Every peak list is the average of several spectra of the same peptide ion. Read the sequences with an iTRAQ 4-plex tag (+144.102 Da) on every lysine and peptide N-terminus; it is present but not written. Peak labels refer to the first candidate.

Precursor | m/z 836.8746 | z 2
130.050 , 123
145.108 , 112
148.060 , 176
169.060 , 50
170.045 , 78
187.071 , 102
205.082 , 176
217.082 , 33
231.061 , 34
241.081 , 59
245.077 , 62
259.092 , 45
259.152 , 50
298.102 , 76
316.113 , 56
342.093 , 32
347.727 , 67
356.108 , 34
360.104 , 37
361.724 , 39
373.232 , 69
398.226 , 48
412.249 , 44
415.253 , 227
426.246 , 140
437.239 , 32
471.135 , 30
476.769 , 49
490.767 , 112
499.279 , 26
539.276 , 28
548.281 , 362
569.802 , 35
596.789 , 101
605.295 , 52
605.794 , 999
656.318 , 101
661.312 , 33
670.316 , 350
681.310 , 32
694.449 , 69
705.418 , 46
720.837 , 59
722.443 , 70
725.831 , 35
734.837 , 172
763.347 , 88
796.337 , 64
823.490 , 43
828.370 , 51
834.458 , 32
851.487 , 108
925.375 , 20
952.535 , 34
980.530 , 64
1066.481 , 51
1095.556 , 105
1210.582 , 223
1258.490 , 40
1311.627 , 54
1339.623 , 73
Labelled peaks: 130.050: y1-H2O+; 145.108: whole tag; 148.060: y1+; 187.071: y2-H2O+; 205.082: y2+; 217.082: internal ED-CO; 231.061: internal DD; 241.081: internal EE-H2O; 245.077: internal ED; 259.092: internal EE; 259.152: b1+; 316.113: y3-H2O+; 342.093: internal EDD-H2O; 360.104: internal EDD; 398.226: b2-NH3+; 415.253: b2+; 426.246: b6++; 437.239: internal PPLE; 490.767: b7++; 539.276: b8-H2O++; 548.281: b8++; 596.789: b9-H2O++; 605.794: b9++; 661.312: b10-H2O++; 670.316: b10++; 681.310: internal PPLEED; 694.449: a5+; 705.418: b5-NH3+; 722.443: b5+; 725.831: b11-H2O++; 734.837: b11++; 763.347: b12++; 823.490: a6+; 834.458: b6-NH3+; 851.487: b6+; 952.535: a7+; 980.530: b7+; 1095.556: b8+; 1210.582: b9+; 1258.490: y11+; 1311.627: a10+; 1339.623: b10+
Possible identities: {"NRPPLEEDDEEGE": "secure"}
PTMs: only the fixed ones
Theoretical neutral mass: 1671.7346 Da
Matched intensity: 83%
Backbone bonds with an ion: 10 of 12
Order not shown by the fragments: P3-L5

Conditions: Source organism: Plasmodium falciparum. Fragmentation | HCD.